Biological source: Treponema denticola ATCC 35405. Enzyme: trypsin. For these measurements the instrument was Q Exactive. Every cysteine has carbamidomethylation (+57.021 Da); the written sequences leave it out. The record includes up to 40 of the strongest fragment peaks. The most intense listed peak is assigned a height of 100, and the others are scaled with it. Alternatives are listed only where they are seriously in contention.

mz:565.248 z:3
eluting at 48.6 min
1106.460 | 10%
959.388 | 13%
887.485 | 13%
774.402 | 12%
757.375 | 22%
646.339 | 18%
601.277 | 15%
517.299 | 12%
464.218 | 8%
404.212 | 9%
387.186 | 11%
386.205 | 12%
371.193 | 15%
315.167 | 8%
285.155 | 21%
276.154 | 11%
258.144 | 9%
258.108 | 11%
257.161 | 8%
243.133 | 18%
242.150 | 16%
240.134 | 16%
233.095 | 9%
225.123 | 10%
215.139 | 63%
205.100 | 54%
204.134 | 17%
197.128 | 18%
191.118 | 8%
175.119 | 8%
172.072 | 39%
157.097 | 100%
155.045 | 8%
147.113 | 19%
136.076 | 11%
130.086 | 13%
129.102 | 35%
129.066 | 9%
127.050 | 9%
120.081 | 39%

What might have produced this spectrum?
TMGNLAFNEDHMEGK [0.99]

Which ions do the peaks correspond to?
147.113  y1
204.134  y2
464.218  y4
601.277  y5
959.388  y8
1106.460  y9
233.095  b2
129.102  y1-H2O
130.086  y1-NH3
315.167  y3-H2O
205.100  a2
285.155  internal GNL
120.081  Imm-F
Probably mixed in: EIIQELQEK/2 at m/z 565.31, with b2 243.133, y2 276.154, y3 404.212, y4 517.299, y5 646.339, y6 774.402, y7 887.485